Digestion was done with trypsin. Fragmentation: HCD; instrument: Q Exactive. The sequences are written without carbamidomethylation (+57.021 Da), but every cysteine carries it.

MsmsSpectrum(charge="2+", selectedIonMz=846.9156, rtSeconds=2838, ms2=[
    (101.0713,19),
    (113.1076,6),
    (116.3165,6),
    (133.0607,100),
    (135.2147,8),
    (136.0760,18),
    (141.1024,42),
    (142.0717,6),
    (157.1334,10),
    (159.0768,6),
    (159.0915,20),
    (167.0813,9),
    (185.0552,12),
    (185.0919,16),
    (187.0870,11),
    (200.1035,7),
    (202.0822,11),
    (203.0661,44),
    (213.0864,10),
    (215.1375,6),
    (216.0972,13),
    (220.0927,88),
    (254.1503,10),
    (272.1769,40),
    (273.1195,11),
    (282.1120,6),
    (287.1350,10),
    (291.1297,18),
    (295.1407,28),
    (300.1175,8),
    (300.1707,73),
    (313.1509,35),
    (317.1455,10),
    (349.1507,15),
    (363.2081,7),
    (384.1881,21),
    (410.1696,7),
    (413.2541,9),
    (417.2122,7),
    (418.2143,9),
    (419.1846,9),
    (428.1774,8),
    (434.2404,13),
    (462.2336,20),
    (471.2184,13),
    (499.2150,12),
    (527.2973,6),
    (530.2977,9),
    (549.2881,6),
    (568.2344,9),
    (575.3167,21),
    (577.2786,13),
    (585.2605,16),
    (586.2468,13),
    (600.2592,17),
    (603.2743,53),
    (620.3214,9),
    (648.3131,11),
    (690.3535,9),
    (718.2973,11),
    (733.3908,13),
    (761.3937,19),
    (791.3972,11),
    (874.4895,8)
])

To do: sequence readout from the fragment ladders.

The precursor, m/z 846.9156 with charge state 2+, has neutral mass 1691.817 Da.

y ions read from the C-terminal end; the starting point is water plus a proton (19.018):
y1 133.0607: +114.0429 = N
y2 220.0927: +87.0320 = S
y3 291.1297: +71.0370 = A
y4 419.1846: +128.0549 = Q
y6 603.2743: +184.0897 = maybe P + S; order not shown
y7 718.2973: +115.0230 = D
MH+ minus the last y ion: 974.53 = an unassigned stretch

b ions read from the N-terminal end; the starting point is a proton (1.007):
b2 300.1707: +299.1634 = maybe L/I + W; order not shown
b3 413.2541: +113.0834 = L/I
b ion 527.2973: +114.0432 = perhaps N, or G + G
b ion 690.3535: +163.0562 = Y
b ion 761.3937: +71.0402 = A
b ion 874.4895: +113.0958 = L/I

Given the precursor mass, the b ion at 874.4895 and the y ion at 718.2973 break bonds that are 101.04 apart: T

What the steps support is [299.1634]L[114.0432]YALTD[184.0897]QASN; they leave the rest open. Each L may be isoleucine.

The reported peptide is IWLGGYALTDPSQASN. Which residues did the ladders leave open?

299.1634 Da is IW, whose residues add up to 299.163.
114.0432 Da is GG, whose residues add up to 114.043.
184.0897 Da is PS, whose residues add up to 184.085.
The whole peptide comes to 1691.816 Da, against 1691.817 measured.

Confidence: almost certain, 99%
Assignments:
101.07,imm. Q
133.06,y(1)
136.08,imm. Y
159.08,internal AS
159.09,imm. W
167.08,internal PS-H2O
185.09,internal PS
200.10,internal QA
202.08,y(2)-H2O
203.07,y(2)-NH3
213.09,internal DP
215.14,internal LT
216.10,internal SQ
220.09,y(2)
272.18,a(2)
273.12,y(3)-H2O
287.14,internal SQA
291.13,y(3)
295.14,internal PSQ-H2O
300.12,internal DPS
300.17,b(2)
313.15,internal PSQ
349.15,internal GGYA
384.19,internal PSQA
413.25,b(3)
419.18,y(4)
428.18,internal DPSQ
471.22,internal PSQAS
527.30,b(5)
585.26,y(6)-H2O
586.25,y(6)-NH3
603.27,y(6)
690.35,b(6)
718.30,y(7)
761.39,b(7)
874.49,b(8)